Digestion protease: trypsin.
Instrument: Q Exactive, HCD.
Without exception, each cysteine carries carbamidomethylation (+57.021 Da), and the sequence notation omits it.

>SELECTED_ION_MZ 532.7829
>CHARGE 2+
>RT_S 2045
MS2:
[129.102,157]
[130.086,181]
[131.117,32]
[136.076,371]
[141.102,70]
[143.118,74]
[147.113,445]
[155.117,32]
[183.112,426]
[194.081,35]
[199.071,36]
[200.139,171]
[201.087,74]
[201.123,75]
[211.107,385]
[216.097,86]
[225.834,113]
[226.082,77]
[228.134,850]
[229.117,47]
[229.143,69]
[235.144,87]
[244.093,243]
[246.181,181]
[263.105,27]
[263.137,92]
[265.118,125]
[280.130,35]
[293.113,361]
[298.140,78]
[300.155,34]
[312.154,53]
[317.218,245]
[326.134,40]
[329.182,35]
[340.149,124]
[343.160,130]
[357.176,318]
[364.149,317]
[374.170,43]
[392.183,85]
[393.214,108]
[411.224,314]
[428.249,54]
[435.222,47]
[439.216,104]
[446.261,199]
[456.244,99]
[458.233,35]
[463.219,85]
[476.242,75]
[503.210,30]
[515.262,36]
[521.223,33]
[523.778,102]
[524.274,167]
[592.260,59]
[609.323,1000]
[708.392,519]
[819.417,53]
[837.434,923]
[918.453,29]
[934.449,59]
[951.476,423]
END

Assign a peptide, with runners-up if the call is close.
- LNEVYEAVK (confidence 0.99)

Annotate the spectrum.
y1-H2O 129.102; y1-NH3 130.086; immonium Y 136.076; y1 147.113; a2 200.139; internal EA 201.087; internal EV-CO 201.123; b2-NH3 211.107; internal NE-CO 216.097; internal NE-H2O 226.082; b2 228.134; internal EV 229.117; internal VY-CO 235.144; internal NE 244.093; y2 246.181; internal VY 263.137; internal YE-CO 265.118; internal YE 293.113; internal EAV 300.155; y3 317.218; a3 329.182; b3-NH3 340.149; internal NEV 343.160; b3 357.176; internal YEA 364.149; internal EVY-H2O 374.170; internal EVY 392.183; y4-H2O 428.249; b4-NH3 439.216; y4 446.261; b4 456.244; internal VYEA 463.219; y8(2+) 476.242; internal EVYE 521.223; prec-H2O(2+) 523.778; prec-NH3(2+) 524.274; y5 609.323; y6 708.392; y7-H2O 819.417; y7 837.434; b8 918.453; y8-NH3 934.449; y8 951.476

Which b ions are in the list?
b2, b3, b4 and b8.

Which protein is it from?
Protein polybromo-1 (PBRM1, Q86U86), residues 662 to 670.